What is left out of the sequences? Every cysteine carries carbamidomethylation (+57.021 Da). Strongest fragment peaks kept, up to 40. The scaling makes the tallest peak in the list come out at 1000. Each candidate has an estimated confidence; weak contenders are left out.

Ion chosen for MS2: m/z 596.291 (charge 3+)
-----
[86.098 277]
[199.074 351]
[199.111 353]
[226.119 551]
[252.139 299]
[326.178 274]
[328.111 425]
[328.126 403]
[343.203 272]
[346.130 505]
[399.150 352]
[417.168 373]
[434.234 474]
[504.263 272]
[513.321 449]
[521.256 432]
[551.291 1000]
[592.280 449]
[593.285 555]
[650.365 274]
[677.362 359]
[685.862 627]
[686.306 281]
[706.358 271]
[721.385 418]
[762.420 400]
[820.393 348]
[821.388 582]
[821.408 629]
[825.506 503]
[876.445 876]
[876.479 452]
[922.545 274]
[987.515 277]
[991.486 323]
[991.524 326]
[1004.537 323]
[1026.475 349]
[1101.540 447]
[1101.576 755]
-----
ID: DTEAPTAPQNSQLTWK (90%)
Modified residues: none | Chemical formula: C77H119N21O28 | Theoretical neutral mass: 1785.8533 Da | Bond coverage: 7 of 15 | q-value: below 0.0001 | Protein's organism: Homo sapiens | Measured neutral mass: 1785.851 Da | Order taken from the database: D1-E3, P5-A7, S11-L13, T14-K16
What each peak is:
-----
[86.098 277] imm(L/I)
[199.074 351] b2-H2O
[199.111 353] int. PT
[226.119 551] int. PQ
[252.139 299] unknown
[326.178 274] unknown
[328.111 425] b3-H2O
[328.126 403] unknown
[343.203 272] unknown
[346.130 505] b3
[399.150 352] b4-H2O
[417.168 373] b4
[434.234 474] y3
[504.263 272] unknown
[513.321 449] unknown
[521.256 432] unknown
[551.291 1000] y9²⁺
[592.280 449] unknown
[593.285 555] unknown
[650.365 274] unknown
[677.362 359] y12-NH3²⁺
[685.862 627] y12²⁺
[686.306 281] b7
[706.358 271] unknown
[721.385 418] y13²⁺
[762.420 400] y6
[820.393 348] unknown
[821.388 582] unknown
[821.408 629] unknown
[825.506 503] unknown
[876.445 876] y7
[876.479 452] unknown
[922.545 274] unknown
[987.515 277] y8-NH3
[991.486 323] unknown
[991.524 326] unknown
[1004.537 323] y8
[1026.475 349] unknown
[1101.540 447] unknown
[1101.576 755] y9
-----

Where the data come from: The origin of the sample is Homo sapiens. Sample conditions: material: induced pluripotent stem cells; strain: 32R1-P32. For digestion, trypsin was used. Recorded on TripleTOF 5600.